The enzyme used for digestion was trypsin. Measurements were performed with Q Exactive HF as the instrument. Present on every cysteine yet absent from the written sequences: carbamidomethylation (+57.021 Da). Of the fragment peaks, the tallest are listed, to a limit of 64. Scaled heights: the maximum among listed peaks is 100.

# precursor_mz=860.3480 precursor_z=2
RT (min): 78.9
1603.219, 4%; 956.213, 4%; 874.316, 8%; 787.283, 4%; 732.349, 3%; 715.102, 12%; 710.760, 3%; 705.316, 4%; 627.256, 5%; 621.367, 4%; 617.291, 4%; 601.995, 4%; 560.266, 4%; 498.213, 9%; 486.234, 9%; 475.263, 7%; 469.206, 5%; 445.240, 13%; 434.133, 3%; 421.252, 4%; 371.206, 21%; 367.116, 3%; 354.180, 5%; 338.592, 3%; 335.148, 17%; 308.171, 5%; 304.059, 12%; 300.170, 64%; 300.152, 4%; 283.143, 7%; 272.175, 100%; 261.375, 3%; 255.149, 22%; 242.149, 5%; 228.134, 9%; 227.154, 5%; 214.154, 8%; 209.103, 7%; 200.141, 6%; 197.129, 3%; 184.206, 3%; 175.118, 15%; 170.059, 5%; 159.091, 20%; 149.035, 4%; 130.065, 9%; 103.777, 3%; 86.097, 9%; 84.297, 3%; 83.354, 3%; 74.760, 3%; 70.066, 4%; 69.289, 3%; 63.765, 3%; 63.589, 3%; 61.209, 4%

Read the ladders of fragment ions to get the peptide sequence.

The precursor ion at m/z 860.3480 carries charge 2+, so its neutral mass is 1718.681 Da.

In the y series, reading runs from the C-terminus and begins at water plus a proton (19.018):
y1 175.118: +156.100 = R
y2 335.148: +160.030 = C(+57.02)
y3 498.213: +163.065 = Y
y4 627.256: +129.043 = E
y5 787.283: +160.027 = C(+57.02)
y6 874.316: +87.033 = S
From the last y ion to the intact peptide (MH+): 845.37 = a stretch of undetermined residues

b ions read from the N-terminal end; the starting point is a proton (1.007):
b2 300.170: +299.163 = a gap that fits L/I + W (order open)
b3 371.206: +71.036 = A
b4 486.234: +115.028 = D

b 486.234 plus y 874.316 differs from the neutral mass plus two protons by 360.15 = a stretch of undetermined residues

Putting the steps together: <299.163>AD<360.15>SCEYCR. This is not a full sequence.

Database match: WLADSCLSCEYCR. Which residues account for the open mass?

299.163 Da is WL, whose residues add up to 299.163.
360.15 Da is SC[Carbamidomethyl]L, whose residues add up to 360.147.
Whole peptide: calculated 1718.685 Da, measured 1718.681.

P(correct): 99%
Matched peaks:
272.175: a2+
300.170: b2+
371.206: b3+
159.091: Imm-W
335.148: y2+
175.118: y1+
86.097: Imm-L/I
486.234: b4+
498.213: y3+
874.316: y6+
627.256: y4+
787.283: y5+
434.133: ADSC internal
710.760: y11++